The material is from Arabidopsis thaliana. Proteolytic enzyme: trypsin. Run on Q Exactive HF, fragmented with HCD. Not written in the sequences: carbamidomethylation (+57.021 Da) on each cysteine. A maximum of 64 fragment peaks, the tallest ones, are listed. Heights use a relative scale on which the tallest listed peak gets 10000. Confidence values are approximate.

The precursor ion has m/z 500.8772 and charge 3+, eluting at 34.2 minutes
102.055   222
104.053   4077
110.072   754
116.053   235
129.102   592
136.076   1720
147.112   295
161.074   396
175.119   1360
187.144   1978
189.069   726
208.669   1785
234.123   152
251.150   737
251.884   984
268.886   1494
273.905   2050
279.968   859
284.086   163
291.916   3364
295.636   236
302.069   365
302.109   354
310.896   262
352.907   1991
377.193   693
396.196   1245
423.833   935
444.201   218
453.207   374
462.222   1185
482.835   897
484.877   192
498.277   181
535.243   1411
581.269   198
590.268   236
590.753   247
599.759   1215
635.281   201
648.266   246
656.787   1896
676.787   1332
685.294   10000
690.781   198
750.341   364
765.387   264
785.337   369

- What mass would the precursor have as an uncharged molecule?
  It is 1499.610 Da, since (m/z − 1.00728) × 3 gives that value.

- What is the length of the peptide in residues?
  Number of residues: 12.

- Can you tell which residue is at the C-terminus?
  The residue is arginine (R).

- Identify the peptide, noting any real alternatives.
  MGNEYDREEMAR, firm

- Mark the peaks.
  imm E 102.055
imm M 104.053
imm Y 136.076
a2 161.074
y1 175.119
b2 189.069
y3 377.193
y6^2+ 396.196
y8^2+ 535.243
y9-H2O^2+ 590.753
y9^2+ 599.759
y5 635.281
y10-NH3^2+ 648.266
y10^2+ 656.787
y11-NH3^2+ 676.787
y11^2+ 685.294